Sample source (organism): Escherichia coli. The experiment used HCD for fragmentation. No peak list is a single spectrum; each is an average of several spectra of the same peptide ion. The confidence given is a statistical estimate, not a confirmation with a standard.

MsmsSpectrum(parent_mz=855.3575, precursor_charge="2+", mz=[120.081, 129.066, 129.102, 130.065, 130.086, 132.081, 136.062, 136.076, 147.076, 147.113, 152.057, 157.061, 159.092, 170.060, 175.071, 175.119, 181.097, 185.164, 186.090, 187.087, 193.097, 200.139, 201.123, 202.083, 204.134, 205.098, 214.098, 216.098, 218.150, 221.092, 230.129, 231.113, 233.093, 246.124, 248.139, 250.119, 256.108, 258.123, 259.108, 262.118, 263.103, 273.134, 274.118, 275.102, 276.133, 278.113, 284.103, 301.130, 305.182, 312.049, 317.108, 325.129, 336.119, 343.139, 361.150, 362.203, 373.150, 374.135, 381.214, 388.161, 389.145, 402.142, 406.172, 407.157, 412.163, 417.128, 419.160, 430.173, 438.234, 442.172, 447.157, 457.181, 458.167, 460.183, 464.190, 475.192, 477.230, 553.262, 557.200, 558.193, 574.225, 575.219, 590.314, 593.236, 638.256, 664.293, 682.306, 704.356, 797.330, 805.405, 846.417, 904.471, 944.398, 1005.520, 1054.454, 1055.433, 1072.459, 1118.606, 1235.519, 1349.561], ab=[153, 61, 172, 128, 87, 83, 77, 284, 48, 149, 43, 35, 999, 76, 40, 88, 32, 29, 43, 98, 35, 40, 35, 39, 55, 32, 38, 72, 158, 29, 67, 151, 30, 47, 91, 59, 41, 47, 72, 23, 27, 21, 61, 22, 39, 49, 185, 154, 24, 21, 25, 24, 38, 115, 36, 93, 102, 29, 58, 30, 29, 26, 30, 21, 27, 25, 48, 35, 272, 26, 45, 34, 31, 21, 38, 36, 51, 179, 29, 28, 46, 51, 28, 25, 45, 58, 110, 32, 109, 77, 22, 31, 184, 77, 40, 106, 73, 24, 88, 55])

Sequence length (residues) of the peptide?
14 residues in total.

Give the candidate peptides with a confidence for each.
SSWNYQFDEN[Deamidated]GYAK
Estimated probability: 99%

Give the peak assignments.
147.113 → y1
218.150 → y2
381.214 → y3
438.234 → y4
553.262 → y5
682.306 → y6
797.330 → y7
944.398 → y8
1072.459 → y9
1235.519 → y10
1349.561 → y11
175.071 → b2
361.150 → b3
475.192 → b4
638.256 → b5
129.102 → y1-H2O
130.086 → y1-NH3
200.139 → y2-H2O
201.123 → y2-NH3
664.293 → y6-H2O
464.190 → y8-NH3++
1054.454 → y9-H2O
1055.433 → y9-NH3
157.061 → b2-H2O
343.139 → b3-H2O
457.181 → b4-H2O
458.167 → b4-NH3
147.076 → a2
193.097 → internal GY-CO
221.092 → internal GY
246.124 → internal SW-CO
248.139 → internal QF-CO
250.119 → internal NY-CO
256.108 → internal SW-H2O
263.103 → internal FD
273.134 → internal WN-CO
274.118 → internal SW
276.133 → internal QF
278.113 → internal NY
301.130 → internal WN
336.119 → internal N[Deamidated]GY
388.161 → internal SWN
406.172 → internal NYQ
407.157 → internal N[Deamidated]GYA
417.128 → internal DEN[Deamidated]G
120.081 → imm F
136.076 → imm Y
159.092 → imm W

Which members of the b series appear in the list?
b2, b3, b4 and b5.

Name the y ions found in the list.
y1, y2, y3, y4, y5, y6, y7, y8, y9, y10 and y11.